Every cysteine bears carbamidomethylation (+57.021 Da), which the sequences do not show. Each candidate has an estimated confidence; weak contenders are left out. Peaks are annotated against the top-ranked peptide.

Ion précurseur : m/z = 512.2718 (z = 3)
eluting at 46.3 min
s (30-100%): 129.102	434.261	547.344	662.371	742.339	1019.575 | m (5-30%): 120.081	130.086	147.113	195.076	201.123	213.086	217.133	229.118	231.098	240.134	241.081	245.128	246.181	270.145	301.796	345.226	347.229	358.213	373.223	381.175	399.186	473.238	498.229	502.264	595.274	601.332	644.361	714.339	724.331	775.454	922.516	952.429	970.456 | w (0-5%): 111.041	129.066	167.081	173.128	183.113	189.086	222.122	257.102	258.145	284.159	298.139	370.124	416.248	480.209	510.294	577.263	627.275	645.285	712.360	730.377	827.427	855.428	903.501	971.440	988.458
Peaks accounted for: 120.081 = immonium F | 129.102 = y(1)-H2O | 130.086 = y(1)-NH3 | 147.113 = y(1) | 173.128 = int(IS-CO) | 183.113 = int(IS-H2O) | 189.086 = int(ST) | 201.123 = int(IS) | 217.133 = int(PF-CO) | 229.118 = int(LD) | 231.098 = a(2) | 240.134 = int(EK-H2O) | 241.081 = b(2)-H2O | 245.128 = int(PF) | 246.181 = y(2) | 258.145 = int(EK) | 298.139 = b(5)-H2O++ | 347.229 = y(3) | 358.213 = int(PFL) | 370.124 = b(3)-H2O | 373.223 = int(KPF) | 416.248 = y(4)-H2O | 434.261 = y(4) | 473.238 = int(PFLD) | 502.264 = int(EKPF) | 510.294 = y(9)++ | 547.344 = y(5) | 595.274 = b(5)-H2O | 644.361 = y(6)-H2O | 662.371 = y(6) | 742.339 = b(6)-H2O | 775.454 = y(7) | 855.428 = b(7)-H2O | 922.516 = y(8) | 970.456 = b(8)-H2O | 971.440 = b(8)-NH3 | 988.458 = b(8) | 1019.575 = y(9)
Call: EEEKPFLDISTVK [0.99]
Theoretical neutral mass: 1533.7926 Da; Mass error: +0.6 ppm; Matched intensity: 83%; Bonds covered: 9 of 12; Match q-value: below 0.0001; Source protein: Dihydroneopterin aldolase/epimerase domain-containing protein (SMACR_04808, A0A8S8ZRG6); Organism: Sordaria macrospora

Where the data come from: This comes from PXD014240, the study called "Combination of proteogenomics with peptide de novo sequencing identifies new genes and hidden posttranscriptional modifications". In terms of species, the sample is from Sordaria macrospora. The sample: strain: R19027 (wild type); genotype: wild type; genome: PRJNA391581; material: mycelium; time: 7 days; medium: BMM liquid medium; method: trypsin digestion, pH 8. Protease for the digest: trypsin.